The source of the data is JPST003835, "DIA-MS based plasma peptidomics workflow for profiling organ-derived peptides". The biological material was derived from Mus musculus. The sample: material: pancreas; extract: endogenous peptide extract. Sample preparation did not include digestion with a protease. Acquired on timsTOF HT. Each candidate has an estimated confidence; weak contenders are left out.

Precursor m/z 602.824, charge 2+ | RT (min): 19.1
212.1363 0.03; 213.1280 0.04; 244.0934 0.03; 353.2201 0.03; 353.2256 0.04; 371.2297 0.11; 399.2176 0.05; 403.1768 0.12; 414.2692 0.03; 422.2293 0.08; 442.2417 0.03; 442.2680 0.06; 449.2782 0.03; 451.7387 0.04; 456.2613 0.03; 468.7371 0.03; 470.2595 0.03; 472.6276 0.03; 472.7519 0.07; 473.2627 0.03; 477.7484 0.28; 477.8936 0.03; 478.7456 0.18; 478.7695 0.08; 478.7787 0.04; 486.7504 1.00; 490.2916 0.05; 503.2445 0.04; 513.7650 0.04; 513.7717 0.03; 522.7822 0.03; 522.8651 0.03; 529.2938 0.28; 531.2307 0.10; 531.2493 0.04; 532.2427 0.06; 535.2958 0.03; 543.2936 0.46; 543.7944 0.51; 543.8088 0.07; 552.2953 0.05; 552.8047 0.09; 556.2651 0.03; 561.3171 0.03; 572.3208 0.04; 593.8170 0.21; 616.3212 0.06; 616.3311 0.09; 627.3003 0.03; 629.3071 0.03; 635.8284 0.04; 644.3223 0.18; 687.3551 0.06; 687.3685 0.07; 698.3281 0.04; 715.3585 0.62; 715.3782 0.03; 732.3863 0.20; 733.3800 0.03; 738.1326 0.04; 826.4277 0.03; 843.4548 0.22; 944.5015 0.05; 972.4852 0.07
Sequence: RMDQLAKELT
Reliability: 99%
Could also be: none
Molecular formula: C50H89N15O17S; Monoisotopic mass: 1203.6282 Da; Share of listed intensity explained: 67%; Organism: Mus musculus; Measured neutral mass: 1203.633 Da
Fragment matches: 486.7504 b8^2, 715.3585 b6, 543.7944 b9^2 iso1, 543.2936 b9^2, 477.7484 b8-H2O^2, 843.4548 b7, 593.8170 parent-H2O^2, 644.3223 b5, 403.1768 b3, 371.2297 internal KEL, 531.2307 b4, 422.2293 b7^2, 972.4852 b8, 442.2680 internal LAKE, 616.3212 a5, 490.2916 y4, 944.5015 a8, 503.2445 a4, 698.3281 b6-NH3, 627.3003 b5-NH3, 561.3171 y5, 826.4277 b7-NH3, 353.2201 internal KEL-H2O, 473.2627 y4-NH3, 244.0934 internal DQ